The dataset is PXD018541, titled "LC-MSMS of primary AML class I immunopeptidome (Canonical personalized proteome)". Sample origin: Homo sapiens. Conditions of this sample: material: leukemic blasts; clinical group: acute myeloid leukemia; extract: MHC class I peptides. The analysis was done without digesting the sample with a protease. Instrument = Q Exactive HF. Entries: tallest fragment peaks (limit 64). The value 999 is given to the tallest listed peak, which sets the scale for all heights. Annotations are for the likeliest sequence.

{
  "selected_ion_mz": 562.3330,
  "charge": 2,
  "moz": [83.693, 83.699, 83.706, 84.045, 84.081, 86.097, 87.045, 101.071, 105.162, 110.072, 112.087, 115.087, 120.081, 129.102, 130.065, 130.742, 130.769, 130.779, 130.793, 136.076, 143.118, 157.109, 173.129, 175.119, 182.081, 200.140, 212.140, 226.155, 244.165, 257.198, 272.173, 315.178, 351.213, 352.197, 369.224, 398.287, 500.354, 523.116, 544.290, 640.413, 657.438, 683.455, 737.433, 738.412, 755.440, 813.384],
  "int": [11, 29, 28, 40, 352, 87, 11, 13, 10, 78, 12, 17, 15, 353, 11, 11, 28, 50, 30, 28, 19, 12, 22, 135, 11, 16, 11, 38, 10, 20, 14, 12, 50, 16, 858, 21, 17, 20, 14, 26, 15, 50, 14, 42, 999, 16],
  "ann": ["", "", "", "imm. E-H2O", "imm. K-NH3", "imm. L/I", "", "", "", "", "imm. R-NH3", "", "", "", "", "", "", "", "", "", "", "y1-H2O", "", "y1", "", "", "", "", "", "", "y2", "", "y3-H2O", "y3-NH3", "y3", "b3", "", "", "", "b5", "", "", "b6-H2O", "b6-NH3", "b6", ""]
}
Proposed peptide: KIRIEDPPR 99%
Order taken from the database: K1-R3, I4-E5